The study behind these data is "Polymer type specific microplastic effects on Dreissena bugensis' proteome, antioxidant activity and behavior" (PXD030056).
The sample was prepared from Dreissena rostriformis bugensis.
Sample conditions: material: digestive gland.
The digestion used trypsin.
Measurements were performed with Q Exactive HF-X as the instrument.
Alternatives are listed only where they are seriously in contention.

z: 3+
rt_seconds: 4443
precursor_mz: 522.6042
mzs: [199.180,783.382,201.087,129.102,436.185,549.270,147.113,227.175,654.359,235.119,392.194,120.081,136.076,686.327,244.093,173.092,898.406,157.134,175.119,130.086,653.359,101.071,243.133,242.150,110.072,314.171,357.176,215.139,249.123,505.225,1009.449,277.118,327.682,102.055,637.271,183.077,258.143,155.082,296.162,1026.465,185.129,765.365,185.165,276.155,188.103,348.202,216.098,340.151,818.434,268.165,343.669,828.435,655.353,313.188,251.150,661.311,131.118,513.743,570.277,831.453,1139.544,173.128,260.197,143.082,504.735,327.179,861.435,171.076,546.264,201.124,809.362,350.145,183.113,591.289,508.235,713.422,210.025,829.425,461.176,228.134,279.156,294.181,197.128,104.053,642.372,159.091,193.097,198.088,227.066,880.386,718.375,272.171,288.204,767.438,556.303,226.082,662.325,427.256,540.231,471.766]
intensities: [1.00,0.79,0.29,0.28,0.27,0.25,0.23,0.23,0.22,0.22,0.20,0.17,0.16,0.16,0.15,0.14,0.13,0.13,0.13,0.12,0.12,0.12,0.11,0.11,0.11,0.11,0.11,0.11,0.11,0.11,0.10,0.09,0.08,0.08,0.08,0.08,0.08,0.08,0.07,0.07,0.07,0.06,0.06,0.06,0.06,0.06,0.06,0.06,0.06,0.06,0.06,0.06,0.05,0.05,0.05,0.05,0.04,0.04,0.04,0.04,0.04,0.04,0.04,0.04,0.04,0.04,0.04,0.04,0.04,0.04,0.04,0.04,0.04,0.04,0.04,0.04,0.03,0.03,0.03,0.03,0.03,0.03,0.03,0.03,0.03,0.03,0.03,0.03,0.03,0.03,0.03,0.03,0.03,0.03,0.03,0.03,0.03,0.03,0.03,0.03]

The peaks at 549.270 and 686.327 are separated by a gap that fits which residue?
The step is 137.057; histidine (H) has residue mass 137.059 and matches it.

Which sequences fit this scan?
LIEALQDPHIC[+57.0215]EK (99%)

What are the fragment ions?
199.18 → a2
783.38 → y6
201.09 → internal EA
129.10 → y1-H2O
436.19 → y3
549.27 → y4
147.11 → y1
227.18 → b2
235.12 → internal PH
392.19 → y6^2
686.33 → y5
244.09 → internal QD
173.09 → internal EA-CO
898.41 → y7
157.13 → internal AL-CO
130.09 → y1-NH3
101.07 → imm(Q)
243.13 → internal IE
242.15 → internal LQ
110.07 → imm(H)
314.17 → internal IEA
357.18 → internal LQD
215.14 → internal IE-CO
505.23 → y8-NH3^2
1009.45 → y8-NH3
102.06 → imm(E)
637.27 → internal PHIC[+57.0215]E
183.08 → internal EA-H2O
258.14 → y2-H2O
296.16 → internal IEA-H2O
1026.47 → y8
185.13 → internal AL
765.37 → y6-H2O
276.16 → y2
348.20 → internal PHI
216.10 → internal QD-CO
343.67 → y5^2
313.19 → internal ALQ
251.15 → internal HI
661.31 → y11-H2O^2
570.28 → y9^2
1139.54 → y9
504.74 → y8-H2O^2
350.15 → internal DPH
508.24 → internal PHIC[+57.0215]
427.26 → b4

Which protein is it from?
DUF3456 domain-containing protein (DPMN_024501, A0A9D4RAZ4, Dreissena polymorpha), residues 80 to 92.

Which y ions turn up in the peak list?
y1, y2, y3, y4, y5, y6, y7, y8 and y9.

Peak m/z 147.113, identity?
The ion y1 accounts for m/z 147.113: the last residue (K), charge 1+.